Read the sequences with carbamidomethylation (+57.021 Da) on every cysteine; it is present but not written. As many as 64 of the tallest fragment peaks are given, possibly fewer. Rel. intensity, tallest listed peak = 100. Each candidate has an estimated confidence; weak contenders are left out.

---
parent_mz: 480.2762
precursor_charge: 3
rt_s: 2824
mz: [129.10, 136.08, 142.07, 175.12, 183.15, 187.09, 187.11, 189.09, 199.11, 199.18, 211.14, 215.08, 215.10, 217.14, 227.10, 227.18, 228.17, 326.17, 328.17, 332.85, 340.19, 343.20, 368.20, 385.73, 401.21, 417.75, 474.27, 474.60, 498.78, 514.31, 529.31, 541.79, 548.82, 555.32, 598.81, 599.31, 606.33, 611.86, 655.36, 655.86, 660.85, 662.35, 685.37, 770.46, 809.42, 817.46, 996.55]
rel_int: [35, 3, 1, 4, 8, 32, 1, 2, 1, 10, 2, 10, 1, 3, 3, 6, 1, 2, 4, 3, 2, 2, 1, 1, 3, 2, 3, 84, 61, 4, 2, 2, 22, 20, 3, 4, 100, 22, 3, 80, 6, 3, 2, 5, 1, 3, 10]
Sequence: KVDVYGFVSRIR
Reliability: confident
Modifications: none | Molecular formula: C66H107N19O17 | Theoretical neutral mass: 1437.8092 Da | Precursor error: -1.7 ppm | Share of listed intensity explained: 54% | Backbone bonds with an ion: 7 of 11 | Protein: Receptor-type tyrosine-protein phosphatase alpha (PTPRA, P18433) | Protein positions: 467-478 | Protein's organism: Homo sapiens
Interpreted peaks: 175.12 y1 +R; 417.75 y7(2+); 548.82 y9(2+) +VY; 606.33 y10(2+) +D; 655.86 y11(2+) +V; 228.17 b2 +KV; 343.20 b3 +D; 662.35 b6 +VYG; 809.42 b7 +F; 514.31 y4-17; 817.46 y7-17; 211.14 b2-17; 326.17 b3-17; 474.27 precursor-18(3+); 474.60 precursor-17(3+); 215.10 internal-VD; 136.08 imm(Y)

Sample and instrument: Derived from Homo sapiens. Protease for the digest: trypsin. The fragments were produced by HCD.